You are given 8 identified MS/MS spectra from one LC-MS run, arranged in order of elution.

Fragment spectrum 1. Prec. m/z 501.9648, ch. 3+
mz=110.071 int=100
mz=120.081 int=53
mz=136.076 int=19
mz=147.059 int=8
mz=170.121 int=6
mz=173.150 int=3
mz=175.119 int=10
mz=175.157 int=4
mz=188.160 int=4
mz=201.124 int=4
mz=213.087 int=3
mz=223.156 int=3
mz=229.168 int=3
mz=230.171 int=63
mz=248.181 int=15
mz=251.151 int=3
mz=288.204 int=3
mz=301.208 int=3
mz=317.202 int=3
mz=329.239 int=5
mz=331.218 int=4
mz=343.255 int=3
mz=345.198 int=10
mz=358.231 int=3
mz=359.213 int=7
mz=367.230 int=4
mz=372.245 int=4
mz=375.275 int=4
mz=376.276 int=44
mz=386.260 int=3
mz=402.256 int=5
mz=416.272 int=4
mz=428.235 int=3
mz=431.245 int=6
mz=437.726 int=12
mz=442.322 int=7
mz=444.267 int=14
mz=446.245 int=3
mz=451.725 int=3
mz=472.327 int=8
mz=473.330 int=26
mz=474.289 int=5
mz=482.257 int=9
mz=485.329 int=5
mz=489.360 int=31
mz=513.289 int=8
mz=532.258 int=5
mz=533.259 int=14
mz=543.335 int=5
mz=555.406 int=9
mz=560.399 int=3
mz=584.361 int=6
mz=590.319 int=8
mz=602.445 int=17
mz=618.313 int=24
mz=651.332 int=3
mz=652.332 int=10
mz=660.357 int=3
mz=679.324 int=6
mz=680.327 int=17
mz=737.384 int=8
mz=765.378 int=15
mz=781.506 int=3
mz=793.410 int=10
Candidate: [+229.1629]-DVC[+71.0371]FHLLK[+229.1629] - 90%
Peak labels: 110.071 [imm(H)], 230.171 [whole tag], 120.081 [imm(F)], 376.276 [y1], 489.360 [y2], 618.313 [b3], 602.445 [y3], 765.378 [b4], 444.267 [b2], 345.198 [b1], 737.384 [a4], 590.319 [a3], 416.272 [a2], 451.725 [b5 2+], 251.151 [internal-HL], 223.156 [internal-HL-CO], 317.202 [a1]

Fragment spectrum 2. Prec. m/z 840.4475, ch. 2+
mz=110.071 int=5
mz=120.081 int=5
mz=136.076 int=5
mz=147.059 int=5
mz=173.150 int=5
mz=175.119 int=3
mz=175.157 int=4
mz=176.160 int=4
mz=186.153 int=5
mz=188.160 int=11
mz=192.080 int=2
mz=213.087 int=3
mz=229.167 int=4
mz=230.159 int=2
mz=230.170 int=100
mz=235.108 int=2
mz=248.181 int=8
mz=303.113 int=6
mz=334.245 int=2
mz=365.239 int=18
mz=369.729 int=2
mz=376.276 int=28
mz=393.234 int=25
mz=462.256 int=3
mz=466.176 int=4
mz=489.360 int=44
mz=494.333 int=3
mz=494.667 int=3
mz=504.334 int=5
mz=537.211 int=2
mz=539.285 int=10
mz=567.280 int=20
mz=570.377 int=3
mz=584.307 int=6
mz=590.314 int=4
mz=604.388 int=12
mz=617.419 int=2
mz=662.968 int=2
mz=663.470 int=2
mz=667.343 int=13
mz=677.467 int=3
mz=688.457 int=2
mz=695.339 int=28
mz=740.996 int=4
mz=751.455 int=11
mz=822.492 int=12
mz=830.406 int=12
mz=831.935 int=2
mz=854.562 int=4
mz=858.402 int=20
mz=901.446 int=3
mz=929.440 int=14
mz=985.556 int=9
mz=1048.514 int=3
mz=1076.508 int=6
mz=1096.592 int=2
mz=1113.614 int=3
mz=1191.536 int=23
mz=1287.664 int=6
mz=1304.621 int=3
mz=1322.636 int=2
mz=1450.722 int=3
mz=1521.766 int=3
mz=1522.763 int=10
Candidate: [+229.1629]-YC[+71.0371]QYAFDLK[+229.1629] - 90%
Peak labels: 230.170 [whole tag], 489.360 [y2], 376.276 [y1], 695.339 [b3], 393.234 [b1], 1191.536 [b7], 567.280 [b2], 858.402 [b4], 365.239 [a1], 929.440 [b5], 667.343 [a3], 822.492 [y5], 830.406 [a4], 604.388 [y3], 751.455 [y4], 539.285 [a2], 985.556 [y6], 1287.664 [y8], 303.113 [internal-C[+71.0371]Q], 1076.508 [b6], 120.081 [imm(F)], 136.076 [imm(Y)], 466.176 [internal-C[+71.0371]QY], 1304.621 [b8], 1113.614 [y7], 901.446 [a5], 1048.514 [a6], 1096.592 [y7-NH3], 831.935 [precursor-NH3 2+], 537.211 [internal-C[+71.0371]QYA], 235.108 [internal-YA]

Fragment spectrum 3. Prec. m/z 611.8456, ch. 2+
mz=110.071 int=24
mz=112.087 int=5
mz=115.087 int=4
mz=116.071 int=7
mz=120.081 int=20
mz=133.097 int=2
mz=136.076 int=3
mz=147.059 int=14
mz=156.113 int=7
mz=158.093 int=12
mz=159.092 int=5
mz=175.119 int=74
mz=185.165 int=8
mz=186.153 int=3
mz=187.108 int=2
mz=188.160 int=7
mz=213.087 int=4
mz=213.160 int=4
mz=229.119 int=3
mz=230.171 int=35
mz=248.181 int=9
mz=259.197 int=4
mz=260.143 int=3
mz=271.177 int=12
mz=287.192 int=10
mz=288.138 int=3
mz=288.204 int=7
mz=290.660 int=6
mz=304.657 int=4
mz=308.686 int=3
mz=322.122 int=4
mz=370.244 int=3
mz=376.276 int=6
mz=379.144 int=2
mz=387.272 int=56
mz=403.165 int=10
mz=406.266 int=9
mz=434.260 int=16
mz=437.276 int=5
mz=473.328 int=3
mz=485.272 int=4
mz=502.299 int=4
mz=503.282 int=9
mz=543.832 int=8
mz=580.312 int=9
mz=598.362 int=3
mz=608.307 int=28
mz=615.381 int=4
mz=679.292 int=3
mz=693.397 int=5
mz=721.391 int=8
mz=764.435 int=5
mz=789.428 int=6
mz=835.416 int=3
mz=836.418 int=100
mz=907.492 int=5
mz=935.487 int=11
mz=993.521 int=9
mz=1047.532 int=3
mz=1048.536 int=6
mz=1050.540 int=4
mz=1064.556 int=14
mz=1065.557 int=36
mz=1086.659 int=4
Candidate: [+229.1629]-GFC[+71.0371]LDVIR - 90%
Peak labels: 836.418 [b5], 175.119 [y1], 387.272 [y3], 230.171 [whole tag], 608.307 [b3], 120.081 [imm(F)], 434.260 [b2], 271.177 [y2-NH3], 158.093 [y1-NH3], 935.487 [b6], 287.192 [b1], 403.165 [internal-C[+71.0371]LD], 406.266 [a2], 580.312 [a3], 721.391 [b4], 185.165 [internal-VI-CO], 288.204 [y2], 789.428 [y6], 907.492 [a6], 112.087 [imm(R-NH3)], 693.397 [a4], 213.160 [internal-VI], 502.299 [y4], 485.272 [y4-NH3], 322.122 [internal-FC[+71.0371]], 615.381 [y5], 259.197 [a1], 229.119 [internal-LD], 260.143 [internal-C[+71.0371]L-CO], 370.244 [y3-NH3], 288.138 [internal-C[+71.0371]L], 598.362 [y5-NH3]

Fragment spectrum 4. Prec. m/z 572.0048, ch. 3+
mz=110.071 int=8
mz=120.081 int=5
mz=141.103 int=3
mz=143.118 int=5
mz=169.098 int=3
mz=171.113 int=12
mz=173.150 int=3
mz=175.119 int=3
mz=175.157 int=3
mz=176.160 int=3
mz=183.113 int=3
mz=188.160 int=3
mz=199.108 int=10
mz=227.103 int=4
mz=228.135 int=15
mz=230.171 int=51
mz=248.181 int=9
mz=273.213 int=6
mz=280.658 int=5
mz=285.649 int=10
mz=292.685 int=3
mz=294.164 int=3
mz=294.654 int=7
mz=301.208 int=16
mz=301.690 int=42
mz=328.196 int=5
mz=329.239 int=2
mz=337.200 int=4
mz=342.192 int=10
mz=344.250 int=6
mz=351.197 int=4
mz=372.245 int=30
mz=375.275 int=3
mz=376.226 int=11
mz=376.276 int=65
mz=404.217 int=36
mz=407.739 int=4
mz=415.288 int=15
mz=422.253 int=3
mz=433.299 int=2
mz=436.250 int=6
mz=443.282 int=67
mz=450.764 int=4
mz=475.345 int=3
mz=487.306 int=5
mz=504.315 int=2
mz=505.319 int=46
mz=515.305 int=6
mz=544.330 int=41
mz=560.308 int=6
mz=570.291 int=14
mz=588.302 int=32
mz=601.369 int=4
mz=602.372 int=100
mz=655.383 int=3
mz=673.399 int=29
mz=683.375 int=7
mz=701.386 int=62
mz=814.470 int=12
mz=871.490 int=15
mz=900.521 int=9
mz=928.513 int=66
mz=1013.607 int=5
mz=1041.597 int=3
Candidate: [+229.1629]-C[+71.0371]PSILGGLAPEK[+229.1629] - 90%
Peak labels: 602.372 [y3], 928.513 [b7], 376.276 [y1], 701.386 [b4], 230.171 [whole tag], 505.319 [y2], 301.690 [y3 2+], 404.217 [b1], 588.302 [b3], 871.490 [b6], 228.135 [internal-LGG], 570.291 [b3-H2O], 814.470 [b5], 171.113 [internal-LG], 376.226 [a1], 199.108 [internal-PE-CO], 900.521 [a7], 683.375 [b4-H2O], 560.308 [a3], 487.306 [y2-H2O], 143.118 [internal-LG-CO], 1013.607 [a8], 227.103 [internal-PE], 1041.597 [b8], 169.098 [internal-AP], 141.103 [internal-AP-CO], 292.685 [y3-H2O 2+]

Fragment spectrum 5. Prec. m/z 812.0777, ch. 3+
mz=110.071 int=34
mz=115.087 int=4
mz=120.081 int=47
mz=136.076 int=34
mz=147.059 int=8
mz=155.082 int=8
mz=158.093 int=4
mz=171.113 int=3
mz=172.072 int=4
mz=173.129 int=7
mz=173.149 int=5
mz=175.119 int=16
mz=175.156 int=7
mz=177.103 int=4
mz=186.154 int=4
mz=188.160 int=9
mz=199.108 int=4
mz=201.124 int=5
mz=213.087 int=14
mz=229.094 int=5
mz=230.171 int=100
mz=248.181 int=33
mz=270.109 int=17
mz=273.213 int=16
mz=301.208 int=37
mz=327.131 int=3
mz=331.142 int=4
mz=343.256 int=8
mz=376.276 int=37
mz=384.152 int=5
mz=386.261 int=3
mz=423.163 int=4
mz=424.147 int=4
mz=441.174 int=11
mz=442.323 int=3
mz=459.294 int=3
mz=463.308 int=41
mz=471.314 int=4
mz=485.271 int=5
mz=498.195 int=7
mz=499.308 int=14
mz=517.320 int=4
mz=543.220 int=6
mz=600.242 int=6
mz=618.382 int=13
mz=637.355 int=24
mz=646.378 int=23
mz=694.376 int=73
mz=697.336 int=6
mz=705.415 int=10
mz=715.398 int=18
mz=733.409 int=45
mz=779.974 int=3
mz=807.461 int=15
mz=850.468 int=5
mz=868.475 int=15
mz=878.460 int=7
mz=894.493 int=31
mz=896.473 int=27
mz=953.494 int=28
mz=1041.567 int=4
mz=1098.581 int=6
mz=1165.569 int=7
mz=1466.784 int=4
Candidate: [+229.1629]-APTFSYGPDGNGFSLGC[+71.0371]SK[+229.1629] - 90%
Peak labels: 230.171 [whole tag], 694.376 [y4], 120.081 [imm(F)], 733.409 [b5], 463.308 [y2], 376.276 [y1], 301.208 [b1], 136.076 [imm(Y)], 894.493 [y6], 953.494 [b7], 896.473 [b6], 637.355 [y3], 646.378 [b4], 715.398 [b5-H2O], 270.109 [internal-GPD], 273.213 [a1], 868.475 [a6], 807.461 [y5], 499.308 [b3], 213.087 [internal-PD], 618.382 [a4], 441.174 [internal-PDGNG], 705.415 [a5], 155.082 [internal-GP], 878.460 [b6-H2O], 173.129 [internal-SL-CO], 1165.569 [b9], 1098.581 [y8], 229.094 [internal-GNG], 384.152 [internal-PDGN], 201.124 [internal-SL], 199.108 [internal-PT], 471.314 [a3], 172.072 [internal-GN], 1041.567 [y7], 327.131 [internal-GPDG], 171.113 [internal-LG]

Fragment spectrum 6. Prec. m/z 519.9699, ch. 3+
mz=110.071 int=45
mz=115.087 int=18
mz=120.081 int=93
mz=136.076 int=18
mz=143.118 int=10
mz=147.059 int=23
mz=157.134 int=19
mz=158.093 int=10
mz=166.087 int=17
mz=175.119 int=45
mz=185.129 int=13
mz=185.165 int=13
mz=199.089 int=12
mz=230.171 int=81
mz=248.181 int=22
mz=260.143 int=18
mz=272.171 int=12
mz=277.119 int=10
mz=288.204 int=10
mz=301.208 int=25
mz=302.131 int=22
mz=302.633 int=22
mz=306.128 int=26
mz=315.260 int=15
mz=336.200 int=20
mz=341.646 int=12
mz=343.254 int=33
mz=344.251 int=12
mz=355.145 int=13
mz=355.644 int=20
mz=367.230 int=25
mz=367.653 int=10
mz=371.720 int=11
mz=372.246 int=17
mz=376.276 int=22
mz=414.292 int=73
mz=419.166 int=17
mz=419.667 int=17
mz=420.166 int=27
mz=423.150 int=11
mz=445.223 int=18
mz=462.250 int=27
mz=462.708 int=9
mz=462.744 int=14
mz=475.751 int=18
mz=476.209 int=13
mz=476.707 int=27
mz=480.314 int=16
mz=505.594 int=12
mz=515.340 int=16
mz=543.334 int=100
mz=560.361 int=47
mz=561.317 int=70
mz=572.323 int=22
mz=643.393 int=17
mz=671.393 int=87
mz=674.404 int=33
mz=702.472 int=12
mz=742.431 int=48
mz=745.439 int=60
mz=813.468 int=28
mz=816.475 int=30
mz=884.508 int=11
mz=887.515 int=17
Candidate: [+229.1629]-LAEQAAAIVC[+71.0371]LR - 90%
Peak labels: 543.334 [b3], 671.393 [b4], 230.171 [whole tag], 414.292 [b2], 561.317 [y4], 745.439 [y6], 742.431 [b5], 175.119 [y1], 343.254 [b1], 674.404 [y5], 816.475 [y7], 813.468 [b6], 462.250 [y3], 157.134 [internal-AI-CO], 445.223 [y3-NH3], 887.515 [y8], 515.340 [a3], 315.260 [a1], 185.129 [internal-AI], 884.508 [b7], 158.093 [y1-NH3], 288.204 [y2]

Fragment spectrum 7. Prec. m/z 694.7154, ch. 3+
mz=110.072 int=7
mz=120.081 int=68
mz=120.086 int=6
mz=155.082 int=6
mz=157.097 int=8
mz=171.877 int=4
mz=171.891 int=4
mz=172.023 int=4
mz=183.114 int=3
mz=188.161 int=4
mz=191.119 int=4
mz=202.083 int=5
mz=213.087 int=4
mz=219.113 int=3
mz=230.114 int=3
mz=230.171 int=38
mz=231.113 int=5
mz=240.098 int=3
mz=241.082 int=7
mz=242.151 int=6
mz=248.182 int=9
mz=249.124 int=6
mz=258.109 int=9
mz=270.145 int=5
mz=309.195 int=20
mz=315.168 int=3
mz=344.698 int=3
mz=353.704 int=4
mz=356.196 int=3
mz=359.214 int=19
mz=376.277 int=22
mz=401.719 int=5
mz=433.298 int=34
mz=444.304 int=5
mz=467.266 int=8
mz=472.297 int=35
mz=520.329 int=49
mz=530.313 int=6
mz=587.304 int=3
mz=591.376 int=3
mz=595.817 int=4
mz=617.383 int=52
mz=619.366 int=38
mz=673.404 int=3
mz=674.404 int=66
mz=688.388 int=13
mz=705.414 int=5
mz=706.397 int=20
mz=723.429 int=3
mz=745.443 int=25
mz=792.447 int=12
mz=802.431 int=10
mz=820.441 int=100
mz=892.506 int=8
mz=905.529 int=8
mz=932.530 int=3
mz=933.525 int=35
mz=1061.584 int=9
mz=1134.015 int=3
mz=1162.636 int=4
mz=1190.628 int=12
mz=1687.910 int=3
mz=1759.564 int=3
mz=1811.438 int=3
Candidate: [TMT6plex]-ELFSNLQEFAGPSGK[TMT6plex] - 99%
Chemical formula: C89[13C]8H150N20[15N]2O28
Theoretical neutral mass: 2081.1199 Da
Peak labels: 820.441 [b5], 120.081 [imm(F)], 674.404 [y5], 617.383 [y4], 520.329 [y3], 230.171 [whole tag], 619.366 [b3], 472.297 [b2], 933.525 [b6], 433.298 [y2], 745.443 [y6], 376.277 [y1], 309.195 [y4 2+], 706.397 [b4], 359.214 [b1], 688.388 [b4-H2O], 1190.628 [b8], 792.447 [a5], 802.431 [b5-H2O], 1061.584 [b7], 258.109 [internal-QE], 905.529 [a6], 892.506 [y7], 242.151 [internal-LQ], 155.082 [internal-GP], 444.304 [a2], 202.083 [internal-SN], 191.119 [internal-FA-CO], 1162.636 [a8], 240.098 [internal-QE-H2O], 591.376 [a3], 230.114 [internal-QE-CO], 356.196 [internal-NLQ], 315.168 [internal-SNL], 219.113 [internal-FA]

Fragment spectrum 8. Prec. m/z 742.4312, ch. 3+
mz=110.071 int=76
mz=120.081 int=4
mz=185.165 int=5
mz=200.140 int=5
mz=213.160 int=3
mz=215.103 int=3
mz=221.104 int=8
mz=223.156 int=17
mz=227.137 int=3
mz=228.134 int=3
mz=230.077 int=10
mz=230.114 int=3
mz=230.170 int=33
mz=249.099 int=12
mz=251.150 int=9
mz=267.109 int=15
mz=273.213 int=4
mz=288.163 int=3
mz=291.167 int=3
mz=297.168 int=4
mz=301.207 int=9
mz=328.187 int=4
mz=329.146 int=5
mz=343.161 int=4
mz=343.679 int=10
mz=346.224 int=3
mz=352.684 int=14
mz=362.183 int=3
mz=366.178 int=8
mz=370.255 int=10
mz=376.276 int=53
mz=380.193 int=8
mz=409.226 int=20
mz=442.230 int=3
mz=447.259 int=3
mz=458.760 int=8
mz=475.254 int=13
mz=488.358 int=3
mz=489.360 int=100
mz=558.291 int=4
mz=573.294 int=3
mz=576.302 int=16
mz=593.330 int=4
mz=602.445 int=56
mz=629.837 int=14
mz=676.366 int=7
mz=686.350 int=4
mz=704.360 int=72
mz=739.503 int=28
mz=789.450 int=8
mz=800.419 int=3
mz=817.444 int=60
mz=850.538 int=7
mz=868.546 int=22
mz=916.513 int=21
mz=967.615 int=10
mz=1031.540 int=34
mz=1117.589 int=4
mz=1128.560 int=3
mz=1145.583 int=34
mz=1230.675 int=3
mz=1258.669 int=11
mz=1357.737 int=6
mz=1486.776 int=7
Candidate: [+229.1629]-AC[+71.0371]TQLVDNLVEHILK[+229.1629] - 90%
Peak labels: 489.360 [y2], 110.071 [imm(H)], 704.360 [b4], 817.444 [b5], 602.445 [y3], 376.276 [y1], 1031.540 [b7], 1145.583 [b8], 230.170 [whole tag], 739.503 [y4], 868.546 [y5], 916.513 [b6], 223.156 [internal-HI-CO], 576.302 [b3], 267.109 [internal-EH], 475.254 [b2], 249.099 [internal-EH-H2O], 1258.669 [b9], 370.255 [y4 2+], 230.077 [internal-DN], 967.615 [y6], 301.207 [b1], 251.150 [internal-HI], 789.450 [a5], 380.193 [internal-EHI], 366.178 [internal-VEH], 676.366 [a4], 1486.776 [b11], 850.538 [y5-H2O], 1357.737 [b10], 329.146 [internal-VDN], 185.165 [internal-LV-CO], 200.140 [internal-NL-CO], 1117.589 [a8], 343.161 [internal-DNL], 558.291 [b3-H2O], 328.187 [internal-LVD], 686.350 [b4-H2O], 273.213 [a1], 442.230 [internal-LVDN], 800.419 [b5-NH3], 228.134 [internal-NL], 213.160 [internal-LV], 215.103 [internal-VD], 447.259 [a2], 362.183 [internal-EHI-H2O], 230.114 [internal-TQ], 1230.675 [a9], 1128.560 [b8-NH3]

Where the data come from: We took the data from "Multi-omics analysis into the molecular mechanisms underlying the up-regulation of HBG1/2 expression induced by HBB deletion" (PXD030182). Derived from Homo sapiens. The peptides result from digestion with trypsin. The instrument in this experiment was LTQ Orbitrap; ions were fragmented by HCD.